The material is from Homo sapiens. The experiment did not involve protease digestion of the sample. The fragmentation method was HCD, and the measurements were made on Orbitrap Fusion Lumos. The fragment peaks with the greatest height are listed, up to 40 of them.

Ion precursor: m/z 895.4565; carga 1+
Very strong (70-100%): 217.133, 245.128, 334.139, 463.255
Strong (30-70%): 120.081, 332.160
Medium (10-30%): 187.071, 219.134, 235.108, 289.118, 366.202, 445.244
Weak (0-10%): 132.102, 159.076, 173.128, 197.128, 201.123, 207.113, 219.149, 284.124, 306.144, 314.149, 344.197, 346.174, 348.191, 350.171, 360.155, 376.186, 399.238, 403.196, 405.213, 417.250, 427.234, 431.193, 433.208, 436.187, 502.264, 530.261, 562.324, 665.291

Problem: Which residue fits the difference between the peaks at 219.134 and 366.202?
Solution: Gap: 147.068 | Match: phenylalanine (F) | Residue mass: 147.068

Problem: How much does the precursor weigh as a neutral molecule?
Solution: 894.449 Da = 1 × (m/z − 1.00728).

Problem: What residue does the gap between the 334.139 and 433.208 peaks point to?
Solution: Observed 99.069, residue mass 99.068, matched to valine (V).

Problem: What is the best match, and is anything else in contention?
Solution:
1. DAFVPFSI (confidence 0.99)

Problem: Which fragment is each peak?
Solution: internal-PF (245.13) | y4 (463.26) | internal-PF-CO (217.13) | b3 (334.14) | immonium F (120.08) | internal-PFS (332.16) | y4-H2O (445.24) | y2 (219.13) | b2 (187.07) | y3 (366.20) | internal-FS (235.11) | internal-PFS-H2O (314.15) | y2-H2O (201.12) | y5 (562.32) | y3-H2O (348.19) | a2 (159.08) | b4 (433.21) | a4 (405.21) | a3 (306.14) | internal-FVP (344.20) | a5 (502.26) | internal-FS-CO (207.11) | internal-VP (197.13) | b5 (530.26) | y1 (132.10)

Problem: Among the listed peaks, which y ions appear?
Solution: y1, y2, y3, y4 and y5.

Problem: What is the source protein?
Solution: Cytochrome P450 2A13 (CYP2A13, Q16696), residues 427 to 434 (not unique: other genes encoding it, 2).

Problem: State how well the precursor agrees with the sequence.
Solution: The calculated m/z equals 895.4560; accordingly, the error equals +0.6 ppm.